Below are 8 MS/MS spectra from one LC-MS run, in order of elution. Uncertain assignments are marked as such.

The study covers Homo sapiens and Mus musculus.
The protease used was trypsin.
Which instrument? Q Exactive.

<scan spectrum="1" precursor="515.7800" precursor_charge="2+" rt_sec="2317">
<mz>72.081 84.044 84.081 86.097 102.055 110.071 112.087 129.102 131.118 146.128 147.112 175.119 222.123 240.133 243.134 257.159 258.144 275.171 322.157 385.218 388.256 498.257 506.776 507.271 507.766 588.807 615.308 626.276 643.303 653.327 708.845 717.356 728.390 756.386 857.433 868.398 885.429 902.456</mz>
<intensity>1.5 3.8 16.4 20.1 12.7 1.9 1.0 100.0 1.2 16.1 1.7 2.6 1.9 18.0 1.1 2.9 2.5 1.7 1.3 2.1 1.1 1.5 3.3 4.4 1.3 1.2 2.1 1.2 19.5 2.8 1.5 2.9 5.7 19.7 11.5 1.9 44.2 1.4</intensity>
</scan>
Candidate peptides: {"EIDRELQK": "50%", "KQEQELQK": "5%"}
More than one sequence is compatible with the scan.
Ions assigned for the leading candidate:
84.044: imm(E-H2O)
84.081: imm(K-NH3)
86.097: imm(L/I)
102.055: a_1+
112.087: imm(R-NH3)
129.102: y_1-H2O+
147.112: y_1+
243.134: b_2+
257.159: y_2-H2O+
258.144: y_2-NH3+
275.171: y_2+
322.157: b_5++
385.218: int IDR
388.256: y_3+
506.776: parent-H2O++
507.271: parent-NH3++
615.308: a_5+
626.276: b_5-NH3+
643.303: b_5+
728.390: a_6+
756.386: b_6+

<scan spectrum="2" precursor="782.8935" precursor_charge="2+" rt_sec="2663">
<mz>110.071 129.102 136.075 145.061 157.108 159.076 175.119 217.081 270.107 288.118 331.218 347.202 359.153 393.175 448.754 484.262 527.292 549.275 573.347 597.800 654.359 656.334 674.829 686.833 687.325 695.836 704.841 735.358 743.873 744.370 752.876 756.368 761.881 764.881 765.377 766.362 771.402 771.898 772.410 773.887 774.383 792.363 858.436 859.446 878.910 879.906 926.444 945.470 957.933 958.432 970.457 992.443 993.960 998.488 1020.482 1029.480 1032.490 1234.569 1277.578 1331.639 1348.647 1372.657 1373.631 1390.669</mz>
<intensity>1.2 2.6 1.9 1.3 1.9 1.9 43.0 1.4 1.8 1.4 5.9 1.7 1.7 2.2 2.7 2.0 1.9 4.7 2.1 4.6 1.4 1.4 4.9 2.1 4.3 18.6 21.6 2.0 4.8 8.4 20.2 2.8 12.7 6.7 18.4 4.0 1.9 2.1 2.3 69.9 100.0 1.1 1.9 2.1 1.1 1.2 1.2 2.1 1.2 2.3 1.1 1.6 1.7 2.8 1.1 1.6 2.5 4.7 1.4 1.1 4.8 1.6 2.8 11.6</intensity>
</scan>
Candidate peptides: {"QLERENAELERR, carrying a sodium ion in place of a proton (+21.982 Da) at an undetermined site": "90%"}
Ions assigned:
157.108: y_1-H2O+
175.119: y_1+
331.218: y_2+
393.175: b_3+
549.275: b_4+
573.347: y_4+
686.833: b_11-H2O++
687.325: b_11-NH3++
695.836: b_11++
773.887: parent-H2O++
774.383: parent-NH3++
792.363: b_6+
992.443: b_8+
1234.569: b_10+
1372.657: b_11-H2O+
1373.631: b_11-NH3+
1390.669: b_11+

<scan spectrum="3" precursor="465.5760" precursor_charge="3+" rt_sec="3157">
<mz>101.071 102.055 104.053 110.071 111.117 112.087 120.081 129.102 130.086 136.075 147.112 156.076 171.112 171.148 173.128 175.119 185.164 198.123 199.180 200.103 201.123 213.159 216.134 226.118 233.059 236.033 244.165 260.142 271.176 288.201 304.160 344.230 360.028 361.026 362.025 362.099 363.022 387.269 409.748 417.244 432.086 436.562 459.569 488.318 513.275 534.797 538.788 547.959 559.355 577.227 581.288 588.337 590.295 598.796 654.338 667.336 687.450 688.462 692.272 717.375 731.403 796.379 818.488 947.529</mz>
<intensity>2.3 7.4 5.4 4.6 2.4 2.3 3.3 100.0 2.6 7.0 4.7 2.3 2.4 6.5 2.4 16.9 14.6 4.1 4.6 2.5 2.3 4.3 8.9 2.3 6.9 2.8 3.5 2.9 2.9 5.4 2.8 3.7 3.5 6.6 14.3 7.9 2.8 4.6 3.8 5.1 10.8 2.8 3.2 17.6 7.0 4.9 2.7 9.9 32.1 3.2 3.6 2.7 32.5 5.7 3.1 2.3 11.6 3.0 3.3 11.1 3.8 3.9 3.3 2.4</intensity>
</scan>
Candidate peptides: {"SKCEEMKATVIR": "99%"}
Mods: none; Chemical formula: C57H103N17O19S2; Share of listed intensity explained: 40%; Bond coverage: 11 of 11
Ions assigned:
102.055: imm(E)
104.053: imm(M)
112.087: imm(R-NH3)
175.119: y_1+
198.123: b_2-H2O+
216.134: b_2+
271.176: y_2-NH3+
288.201: y_2+
344.230: y_6++
362.099: int CEE
387.269: y_3+
409.748: y_7++
436.562: y_11+++
459.569: parent-H2O+++
488.318: y_4+
538.788: y_9++
559.355: y_5+
577.227: b_5+
581.288: y_10-H2O++
590.295: y_10++
654.338: y_11++
687.450: y_6+
818.488: y_7+
947.529: y_8+

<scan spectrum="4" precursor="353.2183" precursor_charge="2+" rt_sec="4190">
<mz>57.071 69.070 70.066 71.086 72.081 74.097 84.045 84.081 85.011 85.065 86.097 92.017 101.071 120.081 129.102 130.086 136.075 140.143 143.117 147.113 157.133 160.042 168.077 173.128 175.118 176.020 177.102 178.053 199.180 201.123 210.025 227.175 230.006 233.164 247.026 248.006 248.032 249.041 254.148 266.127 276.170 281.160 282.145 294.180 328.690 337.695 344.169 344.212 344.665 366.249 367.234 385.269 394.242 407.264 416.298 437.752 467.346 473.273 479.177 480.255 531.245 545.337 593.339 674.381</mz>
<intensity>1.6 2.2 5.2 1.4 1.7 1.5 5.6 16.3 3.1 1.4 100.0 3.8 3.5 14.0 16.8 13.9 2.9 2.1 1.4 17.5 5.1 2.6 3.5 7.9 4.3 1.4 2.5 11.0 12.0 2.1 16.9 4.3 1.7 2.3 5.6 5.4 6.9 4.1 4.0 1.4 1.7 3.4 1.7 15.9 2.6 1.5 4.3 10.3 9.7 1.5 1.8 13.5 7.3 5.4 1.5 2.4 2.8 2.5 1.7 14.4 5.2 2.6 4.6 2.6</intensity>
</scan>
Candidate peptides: {"AGGILFK": "80%"}
Ions assigned:
84.081: imm(K-NH3)
86.097: imm(L/I)
101.071: a_2+
120.081: imm(F)
129.102: y_1-H2O+
130.086: y_1-NH3+
147.113: y_1+
168.077: b_3-H2O+
199.180: int IL-CO
227.175: int IL
276.170: y_2-H2O+
281.160: b_4-H2O+
294.180: y_2+
344.212: parent-H2O++
394.242: b_5-H2O+
407.264: y_3+

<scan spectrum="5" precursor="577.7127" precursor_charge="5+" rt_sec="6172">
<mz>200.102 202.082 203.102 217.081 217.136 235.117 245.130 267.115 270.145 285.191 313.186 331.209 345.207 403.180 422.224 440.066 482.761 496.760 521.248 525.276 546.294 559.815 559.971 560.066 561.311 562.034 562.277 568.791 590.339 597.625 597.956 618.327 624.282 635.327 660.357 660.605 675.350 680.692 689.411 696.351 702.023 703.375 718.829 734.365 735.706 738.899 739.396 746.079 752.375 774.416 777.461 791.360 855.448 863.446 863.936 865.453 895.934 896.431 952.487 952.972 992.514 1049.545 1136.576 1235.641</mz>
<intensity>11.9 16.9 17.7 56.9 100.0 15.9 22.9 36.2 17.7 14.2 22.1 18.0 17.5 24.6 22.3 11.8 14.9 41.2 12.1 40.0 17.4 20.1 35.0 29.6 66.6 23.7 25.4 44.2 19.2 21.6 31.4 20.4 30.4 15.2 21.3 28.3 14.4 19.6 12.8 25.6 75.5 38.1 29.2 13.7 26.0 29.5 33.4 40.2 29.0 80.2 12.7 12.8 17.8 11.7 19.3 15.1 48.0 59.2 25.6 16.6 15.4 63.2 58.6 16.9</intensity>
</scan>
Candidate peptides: {"LMSTVDPKLNHVAAGLVSPSLKSDTSSK via the M+2 peak": "90%"}
Mods: none; Chemical formula: C124H212N34O42S; Share of listed intensity explained: 48%; Bond coverage: 13 of 27
Ions assigned:
200.102: int AAG
203.102: y_4-NH3++
217.081: int DT
217.136: a_2+
245.130: b_2+
313.186: int AAGL
403.180: int STVD
422.224: y_4+
525.276: y_10++
568.791: y_11++
590.339: int PKLNH
618.327: y_12++
624.282: y_6+
689.411: int PKLNHV
703.375: y_14++
734.365: y_7-H2O+
738.899: y_15++
739.396: b_14++
746.079: y_22+++
752.375: y_7+
774.416: y_16++
865.453: y_8+
952.487: y_9+
1049.545: y_10+
1136.576: y_11+
1235.641: y_12+

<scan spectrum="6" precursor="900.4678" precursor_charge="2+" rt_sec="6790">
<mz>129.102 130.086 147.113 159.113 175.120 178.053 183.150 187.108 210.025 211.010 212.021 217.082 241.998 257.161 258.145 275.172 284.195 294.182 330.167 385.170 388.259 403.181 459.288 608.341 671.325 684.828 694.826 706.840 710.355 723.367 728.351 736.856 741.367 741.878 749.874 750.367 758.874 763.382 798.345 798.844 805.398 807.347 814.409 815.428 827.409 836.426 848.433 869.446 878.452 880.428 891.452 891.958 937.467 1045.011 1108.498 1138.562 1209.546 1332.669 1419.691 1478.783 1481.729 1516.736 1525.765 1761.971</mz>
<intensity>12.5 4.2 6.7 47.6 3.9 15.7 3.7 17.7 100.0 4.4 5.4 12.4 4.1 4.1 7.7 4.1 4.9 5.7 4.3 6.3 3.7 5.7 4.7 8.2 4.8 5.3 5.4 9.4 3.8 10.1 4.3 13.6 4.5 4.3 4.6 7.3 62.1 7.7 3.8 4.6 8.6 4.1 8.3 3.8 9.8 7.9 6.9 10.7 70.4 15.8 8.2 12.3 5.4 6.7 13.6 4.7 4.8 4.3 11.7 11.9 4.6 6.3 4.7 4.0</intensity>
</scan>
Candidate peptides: {"LGLPPLTPEQQEALQK with a potassium ion in place of a proton (+37.956 Da) (unlocalised)": "90%"}
Ions assigned:
129.102: y_1-H2O+
130.086: y_1-NH3+
147.113: y_1+
257.161: y_2-H2O+
258.145: y_2-NH3+
275.172: y_2+
284.195: b_3+
388.259: y_3+
459.288: y_4+
710.355: y_12++
749.874: y_13-H2O++
750.367: y_13-NH3++
758.874: y_13++
815.428: y_14++
827.409: y_7-NH3+
891.452: parent-H2O++
891.958: parent-NH3++
1108.498: y_9+
1209.546: y_10+
1419.691: y_12+
1516.736: y_13+
1525.765: b_14+

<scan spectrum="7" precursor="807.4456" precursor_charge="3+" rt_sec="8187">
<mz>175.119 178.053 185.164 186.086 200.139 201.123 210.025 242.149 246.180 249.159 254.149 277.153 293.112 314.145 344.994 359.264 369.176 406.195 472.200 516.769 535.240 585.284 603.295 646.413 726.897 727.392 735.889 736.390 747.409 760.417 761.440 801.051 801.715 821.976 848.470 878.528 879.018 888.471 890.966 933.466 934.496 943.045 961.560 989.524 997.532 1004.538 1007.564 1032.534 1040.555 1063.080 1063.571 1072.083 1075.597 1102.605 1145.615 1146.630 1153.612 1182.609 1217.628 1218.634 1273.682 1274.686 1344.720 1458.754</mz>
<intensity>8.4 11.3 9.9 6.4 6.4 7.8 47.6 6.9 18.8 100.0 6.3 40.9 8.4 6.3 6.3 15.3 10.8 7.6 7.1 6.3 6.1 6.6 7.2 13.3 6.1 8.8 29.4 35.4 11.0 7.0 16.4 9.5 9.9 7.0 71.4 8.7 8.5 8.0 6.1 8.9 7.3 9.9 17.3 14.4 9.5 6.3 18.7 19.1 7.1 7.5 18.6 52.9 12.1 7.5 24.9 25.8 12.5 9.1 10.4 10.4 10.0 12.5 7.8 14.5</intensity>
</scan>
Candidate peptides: {"LYQ(+0.98)EEIRVLQANISDTSVIVK via the M+1 peak": "90%"}
Mods: deamidation on Q3; Chemical formula: C107H179N27O36; Share of listed intensity explained: 65%; Bond coverage: 17 of 20
Ions assigned:
186.086: int AN
201.123: int IS
242.149: int LQ
246.180: y_2+
249.159: a_2+
277.153: b_2+
293.112: int YQ(+0.98)
314.145: int QAN
359.264: y_3+
406.195: b_3+
516.769: b_8++
535.240: b_4+
646.413: y_6+
761.440: y_7+
821.976: y_15++
848.470: y_8+
878.528: y_16++
933.466: b_7+
943.045: y_17++
961.560: y_9+
1004.538: a_8+
1007.564: y_18++
1032.534: b_8+
1063.080: y_19-H2O++
1063.571: y_19-NH3++
1072.083: y_19++
1075.597: y_10+
1145.615: b_9+
1146.630: y_11+
1153.612: y_20++
1273.682: b_10+
1274.686: y_12+
1344.720: b_11+
1458.754: b_12+

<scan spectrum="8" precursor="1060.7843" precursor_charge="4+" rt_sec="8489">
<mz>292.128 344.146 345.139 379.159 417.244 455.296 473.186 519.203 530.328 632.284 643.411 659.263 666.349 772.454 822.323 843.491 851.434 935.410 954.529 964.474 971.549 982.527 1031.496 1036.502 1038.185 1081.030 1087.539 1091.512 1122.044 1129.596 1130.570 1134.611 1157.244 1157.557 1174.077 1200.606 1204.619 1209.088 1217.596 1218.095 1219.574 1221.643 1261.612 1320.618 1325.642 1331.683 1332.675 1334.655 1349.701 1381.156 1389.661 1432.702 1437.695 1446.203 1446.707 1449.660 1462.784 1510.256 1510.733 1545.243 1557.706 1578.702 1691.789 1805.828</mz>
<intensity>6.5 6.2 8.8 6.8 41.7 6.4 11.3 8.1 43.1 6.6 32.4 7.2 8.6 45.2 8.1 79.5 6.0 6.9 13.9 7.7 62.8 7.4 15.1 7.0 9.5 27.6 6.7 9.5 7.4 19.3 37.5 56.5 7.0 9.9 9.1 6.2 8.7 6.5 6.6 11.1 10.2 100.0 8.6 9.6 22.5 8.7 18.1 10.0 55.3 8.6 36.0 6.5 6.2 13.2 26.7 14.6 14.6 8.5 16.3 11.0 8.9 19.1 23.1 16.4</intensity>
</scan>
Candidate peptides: {"DVEEWYIRQTEELNKQVVSSSEQLQSC(+57.02)QAEIIELR via the M+3 peak": "85%"}
Mods: carbamidomethylation on C27; Chemical formula: C181H290N50O65S; Share of listed intensity explained: 63%; Bond coverage: 26 of 34
Ions assigned:
344.146: b_3+
345.139: int SEQ
417.244: y_3+
455.296: int KQVV
473.186: b_4+
530.328: y_4+
643.411: y_5+
659.263: b_5+
772.454: y_6+
822.323: b_6+
843.491: y_7+
935.410: b_7+
954.529: y_8-NH3+
964.474: b_24+++
971.549: y_8+
1031.496: b_16++
1081.030: b_17++
1091.512: b_8+
1122.044: b_18-NH3++
1130.570: b_18++
1174.077: b_19++
1200.606: y_10-H2O+
1209.088: b_20-NH3++
1217.596: b_20++
1218.095: b_20++ isotope
1219.574: b_9+
1320.618: b_10+
1325.642: b_22++
1381.156: b_23-NH3++
1389.661: b_23++
1437.695: b_24-NH3++
1446.203: b_24++
1446.707: b_24++ isotope
1449.660: b_11+
1545.243: b_26-NH3++
1578.702: b_12+
1691.789: b_13+
1805.828: b_14+